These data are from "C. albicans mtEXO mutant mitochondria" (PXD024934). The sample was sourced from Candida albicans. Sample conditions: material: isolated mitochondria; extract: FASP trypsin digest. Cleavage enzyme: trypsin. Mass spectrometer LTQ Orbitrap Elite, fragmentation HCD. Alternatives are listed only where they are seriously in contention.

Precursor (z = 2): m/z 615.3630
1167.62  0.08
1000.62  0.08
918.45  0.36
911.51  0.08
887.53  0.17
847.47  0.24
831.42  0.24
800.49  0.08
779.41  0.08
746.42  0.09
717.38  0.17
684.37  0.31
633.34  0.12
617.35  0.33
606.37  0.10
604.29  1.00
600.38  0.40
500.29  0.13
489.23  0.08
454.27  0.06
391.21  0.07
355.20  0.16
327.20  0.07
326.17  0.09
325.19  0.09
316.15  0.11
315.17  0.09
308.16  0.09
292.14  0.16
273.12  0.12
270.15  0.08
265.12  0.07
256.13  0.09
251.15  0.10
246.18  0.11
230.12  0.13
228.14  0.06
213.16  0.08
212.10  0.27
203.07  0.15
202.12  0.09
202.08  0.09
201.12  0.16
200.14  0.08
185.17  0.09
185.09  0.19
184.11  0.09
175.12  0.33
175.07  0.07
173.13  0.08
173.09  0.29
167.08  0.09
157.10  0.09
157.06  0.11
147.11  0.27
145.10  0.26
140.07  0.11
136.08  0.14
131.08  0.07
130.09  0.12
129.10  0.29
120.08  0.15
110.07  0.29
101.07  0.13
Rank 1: QTISSIPSAVVK
Estimated probability: 99%
Mods: none; Elemental formula: C54H96N14O18; Precursor mass error: +7.1 ppm; Backbone bonds with an ion: 6 of 11; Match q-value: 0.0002; Protein match: Nucleocytoplasmic transporter (CAALFM_C405180CA, A0A1D8PM92); Location: 1084-1095; Organism: Candida albicans; Measured neutral mass: 1228.711 Da; Residues the ladder does not order: Q1-T2, S5-I6, P7-V10
Fragment matches: y1 = 147.11, y2 = 246.18, y6 = 600.38, y8 = 800.49, y9 = 887.53, y10 = 1000.62, b2 = 230.12, y1-H2O = 129.10, y1-NH3 = 130.09, b2-H2O = 212.10, b3-H2O = 325.19, b3-NH3 = 326.17, a1 = 101.07, a2 = 202.12, internal-PSA = 256.13, internal-PSAV = 355.20, internal-PSAVV = 454.27
Likely also present: TAIPGHVQQGGLPSPIDR, charge 3, m/z 615.00; its peaks: b2 = 173.09, y1 = 175.12, y4 = 500.29, y6 = 684.37, y9 = 911.51, y11 = 1167.62